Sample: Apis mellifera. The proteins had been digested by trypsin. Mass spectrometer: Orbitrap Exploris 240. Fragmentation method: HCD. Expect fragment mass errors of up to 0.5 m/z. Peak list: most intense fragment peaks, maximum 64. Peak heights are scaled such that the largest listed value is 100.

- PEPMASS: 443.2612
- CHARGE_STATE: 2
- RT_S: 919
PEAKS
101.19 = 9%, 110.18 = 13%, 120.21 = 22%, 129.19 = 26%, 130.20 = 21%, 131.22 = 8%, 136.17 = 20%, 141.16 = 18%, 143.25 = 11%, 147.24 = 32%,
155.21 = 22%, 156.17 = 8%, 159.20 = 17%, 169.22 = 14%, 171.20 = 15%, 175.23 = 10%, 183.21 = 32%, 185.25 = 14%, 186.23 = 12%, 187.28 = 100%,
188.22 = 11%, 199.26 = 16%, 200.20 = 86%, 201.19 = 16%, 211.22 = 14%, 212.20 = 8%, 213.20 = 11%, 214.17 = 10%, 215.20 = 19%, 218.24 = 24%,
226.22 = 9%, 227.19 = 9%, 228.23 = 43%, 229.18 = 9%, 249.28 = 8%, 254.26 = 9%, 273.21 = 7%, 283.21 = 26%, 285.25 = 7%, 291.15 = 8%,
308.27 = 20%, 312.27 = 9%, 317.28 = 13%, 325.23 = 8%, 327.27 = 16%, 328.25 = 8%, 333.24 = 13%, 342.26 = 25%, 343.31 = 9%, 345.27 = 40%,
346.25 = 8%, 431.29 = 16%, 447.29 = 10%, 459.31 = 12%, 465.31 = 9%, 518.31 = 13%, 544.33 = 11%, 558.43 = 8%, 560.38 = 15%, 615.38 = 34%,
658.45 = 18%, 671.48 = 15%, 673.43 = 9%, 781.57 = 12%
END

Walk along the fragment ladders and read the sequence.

Precursor m/z = 443.2612, charge = 2+, neutral mass = 884.508 Da.

Beginning at water plus a proton (19.018), read the y ions from the C-terminus:
y1 147.24: +128.22 = K/Q
y2 218.24: +71.00 = A
y3 317.28: +99.04 = V
y4 431.29: +114.01 = N
y5 544.33: +113.04 = L/I
y6 658.45: +114.12 = N
Going from the last y ion to the whole peptide (MH+): 227.07 = a gap, perhaps A + R, or K/Q + V, or L/I + N

Series: b; read from: N-terminus; start: a proton (1.007):
b2 228.23: +227.22 = a gap, perhaps A + R, or K/Q + V, or L/I + N
b3 342.26: +114.03 = N

Together the steps give [227.22]NLNVA(K/Q), with each open stretch written as its mass. L = Leu or Ile.

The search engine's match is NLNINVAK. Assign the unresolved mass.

NL weighs 227.127, for the gap of 227.22.
Peptide mass: 884.508 Da (calculated).

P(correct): 0.99
Labelled peaks:
mz,ion
129.19,y1-H2O
147.24,y1
200.20,a2
211.22,b2-NH3
218.24,y2
228.23,b2
317.28,y3
325.23,b3-NH3
342.26,b3
431.29,y4
544.33,y5
658.45,y6